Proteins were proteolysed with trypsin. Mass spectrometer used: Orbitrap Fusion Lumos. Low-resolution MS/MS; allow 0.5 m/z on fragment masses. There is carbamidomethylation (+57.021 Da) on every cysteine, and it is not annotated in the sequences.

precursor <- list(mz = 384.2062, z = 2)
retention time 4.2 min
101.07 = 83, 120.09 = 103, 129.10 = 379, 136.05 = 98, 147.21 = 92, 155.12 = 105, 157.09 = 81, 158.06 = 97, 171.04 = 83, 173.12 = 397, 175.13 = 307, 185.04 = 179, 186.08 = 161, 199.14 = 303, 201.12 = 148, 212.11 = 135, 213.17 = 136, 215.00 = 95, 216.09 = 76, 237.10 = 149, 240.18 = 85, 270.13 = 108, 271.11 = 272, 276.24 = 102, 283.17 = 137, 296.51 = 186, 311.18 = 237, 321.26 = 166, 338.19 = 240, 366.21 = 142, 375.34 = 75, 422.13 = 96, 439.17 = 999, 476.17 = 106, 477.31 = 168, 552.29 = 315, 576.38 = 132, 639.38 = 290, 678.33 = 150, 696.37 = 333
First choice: AGSITYR (prob. 0.99)
Modifications: none; Elemental formula: C33H54N10O11; Mass error: +0.6 ppm; Bonds covered: 6 of 6; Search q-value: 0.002; Observed mass: 766.398 Da
Fragment ions: 175.13 (y(1)), 338.19 (y(2)), 439.17 (y(3)), 552.29 (y(4)), 639.38 (y(5)), 696.37 (y(6)), 129.10 (b(2)), 216.09 (b(3)), 157.09 (y(1)-H2O), 158.06 (y(1)-NH3), 678.33 (y(6)-H2O), 311.18 (b(4)-H2O), 101.07 (a(2)), 375.34 (prec-H2O(2+)), 136.05 (Imm-Y)